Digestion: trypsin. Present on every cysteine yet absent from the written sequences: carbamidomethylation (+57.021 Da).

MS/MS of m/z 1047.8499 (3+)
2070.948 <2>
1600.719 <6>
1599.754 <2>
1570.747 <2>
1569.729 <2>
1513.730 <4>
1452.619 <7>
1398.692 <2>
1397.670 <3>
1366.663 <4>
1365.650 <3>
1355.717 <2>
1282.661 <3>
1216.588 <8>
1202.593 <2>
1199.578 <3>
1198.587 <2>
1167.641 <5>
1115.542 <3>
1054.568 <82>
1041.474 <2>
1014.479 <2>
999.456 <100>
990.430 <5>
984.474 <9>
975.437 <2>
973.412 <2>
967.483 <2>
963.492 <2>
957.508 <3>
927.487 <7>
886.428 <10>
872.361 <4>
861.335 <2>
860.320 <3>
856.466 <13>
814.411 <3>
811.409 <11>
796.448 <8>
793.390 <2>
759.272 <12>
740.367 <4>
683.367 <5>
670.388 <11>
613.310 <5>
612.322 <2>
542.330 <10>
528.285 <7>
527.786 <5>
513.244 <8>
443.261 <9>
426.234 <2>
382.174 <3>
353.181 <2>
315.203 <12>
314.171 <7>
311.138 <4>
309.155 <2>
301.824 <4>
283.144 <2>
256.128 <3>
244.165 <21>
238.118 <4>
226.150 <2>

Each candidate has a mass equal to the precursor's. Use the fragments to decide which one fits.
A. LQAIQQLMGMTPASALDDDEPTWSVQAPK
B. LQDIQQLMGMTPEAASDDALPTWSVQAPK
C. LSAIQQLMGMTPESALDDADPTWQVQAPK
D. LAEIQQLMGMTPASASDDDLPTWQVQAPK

The answer is LAEIQQLMGMTPASASDDDLPTWQVQAPK, option D. Matched ions (b and y): 6 for A, 5 for B, 10 for C and 18 for D.

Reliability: 0.99
Marked peaks: internal PAS-H2O 238.118, y2 244.165, internal PAS 256.128, b3 314.171, y3 315.203, y4-NH3 426.234, y4 443.261, internal PTWQ 513.244, y9++ 527.786, y5 542.330, y6 670.388, b6 683.367, internal PTWQVQ 740.367, b7 796.448, y7 856.466, b8 927.487, y8 957.508, b9-NH3 967.483, y9 1054.568, b10 1115.542, y10 1167.641, b11-H2O 1198.587, b11-NH3 1199.578, b11 1216.588, y11 1282.661, b13-H2O 1366.663, y14 1599.754, b20-NH3 2070.948